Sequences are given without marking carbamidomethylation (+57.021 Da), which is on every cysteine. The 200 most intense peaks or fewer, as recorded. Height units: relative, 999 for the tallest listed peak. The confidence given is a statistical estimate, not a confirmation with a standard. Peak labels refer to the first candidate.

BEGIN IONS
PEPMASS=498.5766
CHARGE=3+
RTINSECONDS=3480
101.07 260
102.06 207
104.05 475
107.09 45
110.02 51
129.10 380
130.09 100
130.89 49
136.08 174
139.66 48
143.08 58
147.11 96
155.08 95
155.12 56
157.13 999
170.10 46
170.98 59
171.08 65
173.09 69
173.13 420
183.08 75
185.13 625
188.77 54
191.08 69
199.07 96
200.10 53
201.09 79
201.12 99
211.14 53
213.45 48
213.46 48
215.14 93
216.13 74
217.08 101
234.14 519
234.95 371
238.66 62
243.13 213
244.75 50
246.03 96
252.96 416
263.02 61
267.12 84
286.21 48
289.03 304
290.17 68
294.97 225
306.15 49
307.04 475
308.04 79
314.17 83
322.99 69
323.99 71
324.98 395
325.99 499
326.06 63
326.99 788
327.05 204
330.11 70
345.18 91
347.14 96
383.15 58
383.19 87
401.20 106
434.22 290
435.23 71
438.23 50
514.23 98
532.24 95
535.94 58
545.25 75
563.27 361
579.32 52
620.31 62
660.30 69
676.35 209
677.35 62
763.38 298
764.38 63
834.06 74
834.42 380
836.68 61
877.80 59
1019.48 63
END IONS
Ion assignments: [(147.11, "y1"), (234.14, "y2"), (434.22, "y4"), (563.27, "y5"), (676.35, "y6"), (763.38, "y7"), (834.42, "y8"), (185.13, "b2"), (314.17, "b3"), (401.20, "b4"), (532.24, "b5"), (660.30, "b6"), (129.10, "y1-H2O"), (130.09, "y1-NH3"), (216.13, "y2-H2O"), (345.18, "y3-H2O"), (173.09, "y3-H2O²⁺"), (545.25, "y5-H2O"), (383.19, "b4-H2O"), (514.23, "b5-H2O"), (157.13, "a2"), (347.14, "int. SMQ"), (101.07, "Q immonium"), (102.06, "E immonium"), (104.05, "M immonium"), (435.23, "y4 13C"), (677.35, "y6 13C"), (764.38, "y7 13C")]
Peptide matches:
1. ALESMQASLEAESK, 0.99
Molecular formula: C61H104N16O25S
Monoisotopic mass: 1492.7079 Da
Precursor mass error: +0.0 ppm
Explained intensity: 46%
Backbone bonds with an ion: 11 of 13
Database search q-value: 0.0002
Order taken from the database: A1-L2, A11-E12

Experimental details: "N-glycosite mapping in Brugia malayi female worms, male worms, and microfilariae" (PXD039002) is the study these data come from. The sample was prepared from Brugia malayi. Sample conditions: material: whole worms; time: adult female; treatment: PNGase F deglycosylation in 18O water; extract: total tryptic peptides (no enrichment). Proteolysis was carried out with trypsin. Instrument used: Q Exactive. Fragmentation used: HCD.